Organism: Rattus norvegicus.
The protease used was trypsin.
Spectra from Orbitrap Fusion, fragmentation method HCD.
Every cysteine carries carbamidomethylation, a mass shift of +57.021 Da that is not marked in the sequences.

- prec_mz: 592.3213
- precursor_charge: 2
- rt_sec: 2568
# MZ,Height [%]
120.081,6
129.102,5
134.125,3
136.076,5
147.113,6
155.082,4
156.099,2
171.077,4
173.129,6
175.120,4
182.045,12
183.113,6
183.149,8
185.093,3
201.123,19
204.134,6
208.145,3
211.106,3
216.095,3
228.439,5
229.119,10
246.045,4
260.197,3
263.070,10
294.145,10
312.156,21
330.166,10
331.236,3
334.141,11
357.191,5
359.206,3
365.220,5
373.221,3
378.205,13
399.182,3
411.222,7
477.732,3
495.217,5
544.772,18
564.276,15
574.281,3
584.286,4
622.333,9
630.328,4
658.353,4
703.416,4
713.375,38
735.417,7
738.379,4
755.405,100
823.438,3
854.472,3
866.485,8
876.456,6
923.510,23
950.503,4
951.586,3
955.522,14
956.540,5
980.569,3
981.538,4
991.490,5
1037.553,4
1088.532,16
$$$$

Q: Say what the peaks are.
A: y1+ +R (175.120); y3+ +PS (359.206); y6+ +GLE (658.353); y7+ +P (755.405); y7++ (378.205); y8+ +V (854.472); y9+ +T (955.522); b2+ +EV (229.119); b3+ +T (330.166); y7-NH3+ (738.379); y10-NH3+ (1037.553); b2-H2O+ (211.106); b3-H2O+ (312.156); b4-H2O+ (411.222); a2+ (201.123); int. PG (155.082); int. PS (185.093)

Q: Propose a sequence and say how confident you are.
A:
  EVTVPGLEPSR [99%]

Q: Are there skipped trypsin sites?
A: No site was missed.